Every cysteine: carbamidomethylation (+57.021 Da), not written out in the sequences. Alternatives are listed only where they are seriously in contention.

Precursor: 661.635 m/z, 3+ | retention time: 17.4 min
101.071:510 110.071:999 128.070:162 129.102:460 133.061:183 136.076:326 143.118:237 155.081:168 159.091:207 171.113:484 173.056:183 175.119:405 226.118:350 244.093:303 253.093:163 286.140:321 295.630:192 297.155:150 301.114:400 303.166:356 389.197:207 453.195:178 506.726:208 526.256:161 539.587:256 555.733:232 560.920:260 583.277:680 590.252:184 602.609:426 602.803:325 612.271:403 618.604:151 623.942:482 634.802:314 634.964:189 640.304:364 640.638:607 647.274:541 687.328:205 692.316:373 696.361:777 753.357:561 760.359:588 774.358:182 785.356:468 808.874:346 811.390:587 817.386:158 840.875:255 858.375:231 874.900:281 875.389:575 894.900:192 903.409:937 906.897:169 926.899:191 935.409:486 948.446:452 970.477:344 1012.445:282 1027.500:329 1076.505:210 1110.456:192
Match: IGDQWDKQHDLGHMM(ox)R
Match probability: 55%
Alternatives: IGDQWDKQHDLGHM(ox)MR (prob. 45%)
Protein's organism: Mus musculus | Neutral mass: 1981.883 Da
Peak assignments (top candidate): [(110.071, "H immonium"), (903.409, "y15-64^2"), (696.361, "y6-64"), (583.277, "y5-64"), (640.638, "precursor-64^3 iso1"), (760.359, "y6"), (811.390, "y7-64"), (875.389, "y7"), (753.357, "y12-64^2"), (647.274, "y5"), (101.071, "Q immonium"), (935.409, "y15^2"), (171.113, "b2"), (623.942, "y15^3"), (785.356, "y12^2"), (948.446, "y8-64"), (175.119, "y1"), (612.271, "b10^2"), (301.114, "int(GDQ)"), (692.316, "y11^2"), (640.304, "precursor-64^3"), (602.803, "y10-64^2"), (286.140, "b3"), (634.802, "y10^2"), (1012.445, "y8"), (874.900, "y14-64^2"), (840.875, "y13-17^2"), (143.118, "a2"), (1076.505, "y9-64"), (506.726, "y8^2"), (389.197, "y3-64"), (159.091, "W immonium"), (295.630, "y4^2"), (926.899, "y15-17^2"), (590.252, "y4"), (453.195, "y3"), (906.897, "y14^2"), (526.256, "y4-64")]

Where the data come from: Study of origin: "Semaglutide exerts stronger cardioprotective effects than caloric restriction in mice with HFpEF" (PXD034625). Sample: Mus musculus. Proteins from plasma digested with trypsin, peptides fractionated offline (Dionex Ultimate 3000), separated by Easy-nLC 1200 and measured on Orbitrap Exploris 480 or Q Exactive HF; DDA library runs, DIA for samples. Sample conditions: material: blood plasma. Peptides were generated by digestion with trypsin. Which fragmentation method? HCD.